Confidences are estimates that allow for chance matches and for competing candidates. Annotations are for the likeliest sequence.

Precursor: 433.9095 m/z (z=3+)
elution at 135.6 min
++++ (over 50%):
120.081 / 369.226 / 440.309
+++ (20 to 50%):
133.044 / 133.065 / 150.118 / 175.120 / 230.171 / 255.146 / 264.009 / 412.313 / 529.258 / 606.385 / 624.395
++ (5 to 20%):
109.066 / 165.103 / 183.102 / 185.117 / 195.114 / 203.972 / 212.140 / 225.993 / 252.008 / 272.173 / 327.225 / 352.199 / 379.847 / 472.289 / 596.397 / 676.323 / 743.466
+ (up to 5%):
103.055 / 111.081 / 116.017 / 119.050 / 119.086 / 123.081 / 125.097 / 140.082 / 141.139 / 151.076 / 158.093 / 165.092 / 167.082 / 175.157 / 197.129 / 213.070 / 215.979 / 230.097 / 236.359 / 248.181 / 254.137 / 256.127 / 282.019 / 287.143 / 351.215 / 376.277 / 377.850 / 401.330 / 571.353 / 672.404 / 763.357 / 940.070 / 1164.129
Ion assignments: 175.120 [y1], 272.173 [y2], 369.226 [y3], 185.117 [y3 2+], 529.258 [y4], 676.323 [y5], 763.357 [y6], 327.225 [b1], 440.309 [b2], 624.395 [b4], 158.093 [y1-NH3], 255.146 [y2-NH3], 351.215 [y3-H2O], 352.199 [y3-NH3], 606.385 [b4-H2O], 412.313 [a2], 596.397 [a4], 195.114 [int(PP)], 120.081 [imm. F], 133.044 [imm. C(cam)], 230.171 [tag ion]
Best match: (+229.16)-PLPSFC(+57.02)PPR (99%)
Modifications: a TMT 6/10/11-plex tag on the N-terminus and carbamidomethylation on C6; Formula: C57[13C]4H95N14[15N]O14S; Calculated monoisotopic mass: 1298.7008 Da; Mass error: +4.5 ppm; Cleavages seen: 8 of 8; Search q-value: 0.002

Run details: Proteins were digested with trypsin. The peptides were measured on Q Exactive HF.